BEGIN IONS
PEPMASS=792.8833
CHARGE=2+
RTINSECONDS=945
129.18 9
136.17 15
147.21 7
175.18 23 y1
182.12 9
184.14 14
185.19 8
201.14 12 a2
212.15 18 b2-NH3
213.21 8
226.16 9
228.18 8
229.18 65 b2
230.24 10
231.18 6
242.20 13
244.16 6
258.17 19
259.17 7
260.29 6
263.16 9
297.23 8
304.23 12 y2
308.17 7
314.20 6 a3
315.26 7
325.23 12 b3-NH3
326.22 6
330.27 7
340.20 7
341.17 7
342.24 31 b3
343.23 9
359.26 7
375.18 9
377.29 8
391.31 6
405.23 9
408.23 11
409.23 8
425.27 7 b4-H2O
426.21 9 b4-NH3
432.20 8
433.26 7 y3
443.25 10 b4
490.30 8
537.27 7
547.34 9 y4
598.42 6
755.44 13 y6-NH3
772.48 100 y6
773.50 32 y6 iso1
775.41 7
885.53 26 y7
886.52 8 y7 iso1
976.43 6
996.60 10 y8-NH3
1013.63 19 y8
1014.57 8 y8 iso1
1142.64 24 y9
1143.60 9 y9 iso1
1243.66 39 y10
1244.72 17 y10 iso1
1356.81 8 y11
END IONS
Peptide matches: {"NNLTEQLPQNEER": 0.99}
Modified residues: none | Elemental formula: C64H105N21O26 | Calculated monoisotopic mass: 1583.7540 Da | Mass error: -1.2 ppm | Share of listed intensity explained: 62% | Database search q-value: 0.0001 | Precursor neutral mass: 1583.752 Da

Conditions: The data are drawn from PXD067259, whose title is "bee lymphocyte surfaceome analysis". Taxon: Apis mellifera. Experimental condition: material: hemocytes; extract: cell-surface tryptic shaving peptides. enzyme=trypsin. Fragment spectra were generated by HCD and measured on Orbitrap Exploris 240. Expect fragment mass errors of up to 0.5 m/z.